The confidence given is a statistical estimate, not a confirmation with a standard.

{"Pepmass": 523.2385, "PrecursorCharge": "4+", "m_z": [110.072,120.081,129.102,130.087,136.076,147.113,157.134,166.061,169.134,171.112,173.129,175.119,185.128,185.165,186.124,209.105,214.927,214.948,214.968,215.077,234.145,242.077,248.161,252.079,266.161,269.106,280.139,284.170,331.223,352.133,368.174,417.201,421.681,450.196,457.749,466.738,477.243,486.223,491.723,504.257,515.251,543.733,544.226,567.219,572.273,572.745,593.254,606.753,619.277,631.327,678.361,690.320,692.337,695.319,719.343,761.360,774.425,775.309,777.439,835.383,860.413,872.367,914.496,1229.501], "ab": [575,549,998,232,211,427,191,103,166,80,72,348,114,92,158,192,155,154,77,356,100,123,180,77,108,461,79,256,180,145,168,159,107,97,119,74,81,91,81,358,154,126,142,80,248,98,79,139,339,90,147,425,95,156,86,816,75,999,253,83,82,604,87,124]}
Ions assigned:
| m/z | ion |
|---|---|
| 147.113 | y1 +K |
| 284.170 | y2 +H |
| 504.257 | y4 +GY |
| 619.277 | y5 +D |
| 690.320 | y6 +A |
| 761.360 | y7 +A |
| 860.413 | y8 +V |
| 209.105 | b2 +AH |
| 280.139 | b3 +A |
| 417.201 | b4 +H |
| 775.309 | b8 |
| 872.367 | b9 +P |
| 486.223 | b10^2 +V |
| 543.733 | b11^2 +D |
| 129.102 | y1-H2O |
| 130.087 | y1-NH3 |
| 266.161 | y2-H2O |
| 606.753 | b13-H2O^2 |
| 171.112 | int VA |
| 110.072 | Imm-H |
| 136.076 | Imm-Y |
Sequence: AHAHAGDDPVDGSVAADGYHK (prob. 99%)
Formula: C88H128N28O32; Calculated monoisotopic mass: 2088.9249 Da; Share of listed intensity explained: 53%; Source protein: 4-hydroxy-7-methoxy-3-oxo-3,4-dihydro-2H-1,4-benzoxazin-2-yl glucosidebeta-D-glucosidase (BRADI_2g09200v3, A0A0Q3ICQ0); Protein positions: 78-98; Observed mass: 2088.925 Da

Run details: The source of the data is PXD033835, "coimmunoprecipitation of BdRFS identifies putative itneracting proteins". This one is from Brachypodium distachyon. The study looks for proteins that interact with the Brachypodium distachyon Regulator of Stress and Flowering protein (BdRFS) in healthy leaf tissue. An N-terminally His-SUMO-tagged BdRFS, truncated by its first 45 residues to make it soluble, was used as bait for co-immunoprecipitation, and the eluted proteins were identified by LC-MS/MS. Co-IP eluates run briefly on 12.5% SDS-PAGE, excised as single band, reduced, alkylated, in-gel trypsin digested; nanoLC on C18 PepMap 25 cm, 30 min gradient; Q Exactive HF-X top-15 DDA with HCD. Sample conditions: material: leaf; health: healthy; extract: co-immunoprecipitation eluate, in-gel trypsin digest. The digest was prepared with trypsin. The peak lists were processed by MaxQuant, which moves fragments of known charge to their 1+ m/z.